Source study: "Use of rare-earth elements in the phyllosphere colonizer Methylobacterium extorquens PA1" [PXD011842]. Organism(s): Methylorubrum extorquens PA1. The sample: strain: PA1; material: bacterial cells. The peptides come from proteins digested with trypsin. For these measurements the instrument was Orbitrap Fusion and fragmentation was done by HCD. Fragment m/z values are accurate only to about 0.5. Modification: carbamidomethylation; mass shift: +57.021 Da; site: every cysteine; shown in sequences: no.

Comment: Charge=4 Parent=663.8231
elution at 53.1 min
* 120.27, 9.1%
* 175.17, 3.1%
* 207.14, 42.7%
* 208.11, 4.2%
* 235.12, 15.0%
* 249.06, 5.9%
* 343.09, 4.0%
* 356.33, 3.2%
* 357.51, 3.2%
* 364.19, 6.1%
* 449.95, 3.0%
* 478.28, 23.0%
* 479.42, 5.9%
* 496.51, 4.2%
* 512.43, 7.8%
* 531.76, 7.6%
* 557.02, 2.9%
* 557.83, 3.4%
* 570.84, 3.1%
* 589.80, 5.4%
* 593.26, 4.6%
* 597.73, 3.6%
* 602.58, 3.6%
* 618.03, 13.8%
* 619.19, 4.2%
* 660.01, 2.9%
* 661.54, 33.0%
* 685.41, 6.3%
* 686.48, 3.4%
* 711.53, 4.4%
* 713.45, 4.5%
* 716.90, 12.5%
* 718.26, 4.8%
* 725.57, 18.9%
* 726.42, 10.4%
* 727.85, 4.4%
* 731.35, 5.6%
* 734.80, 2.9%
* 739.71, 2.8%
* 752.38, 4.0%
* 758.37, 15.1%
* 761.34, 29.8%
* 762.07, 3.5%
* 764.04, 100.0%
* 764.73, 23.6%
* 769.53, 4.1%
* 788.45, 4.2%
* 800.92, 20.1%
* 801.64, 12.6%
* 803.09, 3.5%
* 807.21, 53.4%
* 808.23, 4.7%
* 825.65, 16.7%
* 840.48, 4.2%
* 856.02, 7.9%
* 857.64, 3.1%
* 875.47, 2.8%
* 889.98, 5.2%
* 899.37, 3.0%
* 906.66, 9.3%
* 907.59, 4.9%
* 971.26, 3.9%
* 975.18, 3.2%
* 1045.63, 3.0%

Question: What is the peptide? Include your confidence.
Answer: SFEPREEGAEAQSGDRVTIDFVGR
Match probability: 99%

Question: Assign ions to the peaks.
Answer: [(175.17, "y1"), (478.28, "y4"), (906.66, "y8"), (618.03, "y11^2"), (661.54, "y12^2"), (725.57, "y13^2"), (761.34, "y14^2"), (825.65, "y15^2"), (764.04, "y21^3"), (235.12, "b2"), (364.19, "b3"), (875.47, "b7"), (1045.63, "y9-17"), (207.14, "a2"), (807.21, "y22^3 or y7"), (120.27, "F immonium"), (479.42, "y4 iso1"), (907.59, "y8 iso1")]

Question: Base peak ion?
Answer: The peak at m/z 764.04 is assigned to y21^3, which represents the last 21 residues (PREEGAEAQSGDRVTIDFVGR), charge 3+.

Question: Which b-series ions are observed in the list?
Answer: b2, b3 and b7.

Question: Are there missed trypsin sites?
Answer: The missed-cleavage count is 2, with no cut after R5 and R16.

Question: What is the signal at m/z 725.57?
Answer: The identity of the m/z 725.57 peak is y13^2: the last 13 residues (QSGDRVTIDFVGR), charge 2+.